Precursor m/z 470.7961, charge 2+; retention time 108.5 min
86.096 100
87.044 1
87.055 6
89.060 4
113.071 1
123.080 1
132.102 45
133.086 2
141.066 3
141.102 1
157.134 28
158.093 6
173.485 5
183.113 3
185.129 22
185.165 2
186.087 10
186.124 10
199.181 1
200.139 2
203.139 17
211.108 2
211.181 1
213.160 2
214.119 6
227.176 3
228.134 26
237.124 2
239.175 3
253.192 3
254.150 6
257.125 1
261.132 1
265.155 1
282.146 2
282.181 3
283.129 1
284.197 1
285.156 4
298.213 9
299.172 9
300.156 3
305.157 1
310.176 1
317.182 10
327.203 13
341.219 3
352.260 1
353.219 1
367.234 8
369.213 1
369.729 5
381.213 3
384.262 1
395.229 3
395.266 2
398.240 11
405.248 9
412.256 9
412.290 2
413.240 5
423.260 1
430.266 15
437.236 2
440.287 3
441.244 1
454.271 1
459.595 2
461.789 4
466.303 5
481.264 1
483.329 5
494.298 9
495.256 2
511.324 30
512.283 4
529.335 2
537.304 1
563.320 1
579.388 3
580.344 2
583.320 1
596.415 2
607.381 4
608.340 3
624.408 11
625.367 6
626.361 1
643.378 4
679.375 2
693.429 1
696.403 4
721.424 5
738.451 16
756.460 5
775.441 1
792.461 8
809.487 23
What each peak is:
  86.096 Imm-L/I
  87.055 Imm-N
  132.102 y1
  157.134 a2
  158.093 int NA-CO
  185.129 b2
  185.165 int VL-CO
  186.087 int NA
  186.124 int NV-CO
  199.181 int LI-CO
  200.139 int IN-CO
  203.139 y2
  213.160 int VL
  214.119 int NV
  227.176 int LI
  228.134 int IN
  298.213 b3
  299.172 y3-H2O
  300.156 y3-NH3
  317.182 y3
  327.203 int INV
  341.219 int LIN
  384.262 a4
  395.229 b4-NH3
  398.240 int VLNA
  412.256 b4
  413.240 y4-NH3
  430.266 y4
  440.287 int LINV
  441.244 int NVLN
  461.789 precursor-H2O 2+
  483.329 a5
  494.298 b5-NH3
  511.324 b5
  529.335 y5
  596.415 a6
  607.381 b6-NH3
  624.408 b6
  643.378 y6
  721.424 b7-NH3
  738.451 b7
  756.460 y7
  792.461 b8-NH3
  809.487 b8
Sequences that fit:
#1 ALINVLNAL | 0.99
PTMs: none
Mass error: +2.5 ppm
Share of listed intensity explained: 80%
Cleavages seen: 7 of 8
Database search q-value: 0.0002
Protein's organism: Homo sapiens

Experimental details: organism=Homo sapiens. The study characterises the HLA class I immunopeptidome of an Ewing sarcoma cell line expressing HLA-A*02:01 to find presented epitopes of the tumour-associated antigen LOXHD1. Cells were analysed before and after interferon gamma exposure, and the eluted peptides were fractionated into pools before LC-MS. The sample: run type: fraction series; strain: SK-N-MC expressing HLA-A*02:01; material: cells; health: Ewing sarcoma; treatment: interferon gamma; dose: 100 IU/mL; time: 24 h; extract: HLA class I peptides (bb7.2 immunoprecipitation); fraction: 2. Take into account that no protease digestion was applied to these peptides. Instrument used: Orbitrap Fusion. Fragmentation used: HCD.